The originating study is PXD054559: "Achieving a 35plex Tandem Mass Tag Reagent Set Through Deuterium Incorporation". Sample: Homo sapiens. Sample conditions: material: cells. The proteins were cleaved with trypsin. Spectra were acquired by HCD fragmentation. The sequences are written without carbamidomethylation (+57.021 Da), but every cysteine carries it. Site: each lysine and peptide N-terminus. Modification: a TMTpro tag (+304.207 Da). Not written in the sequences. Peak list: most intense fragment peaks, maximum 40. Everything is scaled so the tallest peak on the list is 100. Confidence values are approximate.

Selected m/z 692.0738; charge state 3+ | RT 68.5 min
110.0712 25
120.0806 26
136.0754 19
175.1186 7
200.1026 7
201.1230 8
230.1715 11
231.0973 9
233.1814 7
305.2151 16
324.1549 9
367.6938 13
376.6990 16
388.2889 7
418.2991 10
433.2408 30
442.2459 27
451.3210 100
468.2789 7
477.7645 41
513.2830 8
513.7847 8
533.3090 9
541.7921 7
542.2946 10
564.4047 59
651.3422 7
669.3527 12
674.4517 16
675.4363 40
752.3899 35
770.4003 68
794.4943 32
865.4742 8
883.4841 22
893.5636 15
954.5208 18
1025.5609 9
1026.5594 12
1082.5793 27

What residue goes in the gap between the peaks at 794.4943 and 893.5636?
The gap amounts to 99.0693; the matching residue is valine (V) at residue mass 99.0684.

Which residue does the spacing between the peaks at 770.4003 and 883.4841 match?
With a residue mass of 113.0841, leucine or isoleucine (L/I) matches the gap of 113.0838.

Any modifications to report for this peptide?
No modification to report.

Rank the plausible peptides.
YGGSTIAAGVVTEIK
Certainty: 99%

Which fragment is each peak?
* 451.3210 = y1
* 770.4003 = b5
* 564.4047 = y2
* 675.4363 = y3-H2O
* 752.3899 = b5-H2O
* 794.4943 = y4
* 1082.5793 = b9
* 883.4841 = b6
* 136.0754 = Imm-Y
* 954.5208 = b7
* 305.2151 = whole tag
* 893.5636 = y5
* 669.3527 = b4
* 231.0973 = internal TE
* 1025.5609 = b8
* 201.1230 = internal VT
* 865.4742 = b6-H2O
* 651.3422 = b4-H2O
* 468.2789 = b1
* 200.1026 = internal AAG

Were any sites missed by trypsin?
None were missed.

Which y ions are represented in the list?
y1, y2, y4 and y5.

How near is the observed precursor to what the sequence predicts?
The calculated value is m/z 692.0728, and the resulting error is +1.4 ppm.

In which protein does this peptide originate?
HBS1-like protein (HBS1L, Q9Y450), residues 669 to 683.